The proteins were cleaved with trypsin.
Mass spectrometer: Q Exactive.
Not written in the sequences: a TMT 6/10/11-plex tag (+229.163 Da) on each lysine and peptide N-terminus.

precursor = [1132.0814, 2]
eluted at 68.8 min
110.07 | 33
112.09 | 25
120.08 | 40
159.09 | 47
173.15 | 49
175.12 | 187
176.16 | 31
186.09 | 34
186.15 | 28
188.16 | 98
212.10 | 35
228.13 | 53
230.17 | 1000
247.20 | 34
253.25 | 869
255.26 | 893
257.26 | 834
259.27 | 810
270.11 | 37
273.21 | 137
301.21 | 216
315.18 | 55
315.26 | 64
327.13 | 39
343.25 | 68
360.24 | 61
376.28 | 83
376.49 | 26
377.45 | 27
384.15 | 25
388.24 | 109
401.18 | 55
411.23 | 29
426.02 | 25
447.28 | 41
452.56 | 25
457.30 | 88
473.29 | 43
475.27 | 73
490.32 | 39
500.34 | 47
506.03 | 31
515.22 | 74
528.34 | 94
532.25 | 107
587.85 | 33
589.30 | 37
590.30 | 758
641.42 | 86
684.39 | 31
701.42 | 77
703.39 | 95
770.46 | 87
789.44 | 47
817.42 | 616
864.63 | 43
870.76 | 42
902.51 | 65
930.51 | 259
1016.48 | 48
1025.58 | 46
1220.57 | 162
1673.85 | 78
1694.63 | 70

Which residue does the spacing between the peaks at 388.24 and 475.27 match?
The step is 87.03; serine (S) has residue mass 87.03 and matches it.

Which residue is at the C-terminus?
That is arginine (R).

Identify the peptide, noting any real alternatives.
ASSDLNLIGFGINAENNER - confident

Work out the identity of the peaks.
immonium R-NH3 (112.09), immonium F (120.08), y1 (175.12), whole tag (230.17), a1 (273.21), b1 (301.21), a2 (360.24), b2 (388.24), y3-NH3 (401.18), a3 (447.28), b3 (475.27), y4-NH3 (515.22), y4 (532.25), b4 (590.30), b5 (703.39), b6 (817.42), a7 (902.51), b7 (930.51), y9 (1016.48), b8-H2O (1025.58), y11 (1220.57), y15 (1673.85)

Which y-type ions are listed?
y1, y4, y9, y11 and y15.

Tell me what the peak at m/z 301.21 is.
The m/z 301.21 peak is b1, meaning the first residue (A), charge 1+.